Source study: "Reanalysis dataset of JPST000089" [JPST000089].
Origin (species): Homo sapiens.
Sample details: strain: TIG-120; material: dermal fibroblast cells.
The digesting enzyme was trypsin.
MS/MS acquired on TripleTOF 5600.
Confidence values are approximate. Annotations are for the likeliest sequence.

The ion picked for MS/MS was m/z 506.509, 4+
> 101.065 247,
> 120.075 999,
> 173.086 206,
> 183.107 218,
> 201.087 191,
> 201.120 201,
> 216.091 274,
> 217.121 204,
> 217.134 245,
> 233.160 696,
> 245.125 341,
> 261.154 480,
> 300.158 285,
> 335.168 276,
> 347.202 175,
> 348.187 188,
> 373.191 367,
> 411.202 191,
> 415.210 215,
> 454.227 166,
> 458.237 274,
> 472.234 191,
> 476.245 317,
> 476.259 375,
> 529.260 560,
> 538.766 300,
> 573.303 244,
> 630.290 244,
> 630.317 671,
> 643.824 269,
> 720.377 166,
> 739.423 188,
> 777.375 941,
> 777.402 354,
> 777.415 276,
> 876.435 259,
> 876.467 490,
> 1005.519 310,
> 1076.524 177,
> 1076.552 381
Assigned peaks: 472.234 is y4 | 529.260 is y5 +G | 630.290 is y6 +T | 777.375 is y7 +F | 876.435 is y8 +V | 1076.524 is y10 +AE | 538.766 is y10^2 | 348.187 is b3 +FLS | 476.245 is b4 +Q | 573.303 is b5 +P | 720.377 is b6 +F | 454.227 is y4-H2O | 643.824 is y12-NH3^2 | 458.237 is b4-H2O | 300.158 is int VAE
Proposed peptides:
1. FLSQPFQVAEVFTGHMGK (99%)
Intensity explained: 35%; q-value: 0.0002; Species: Homo sapiens; Observed mass: 2022.007 Da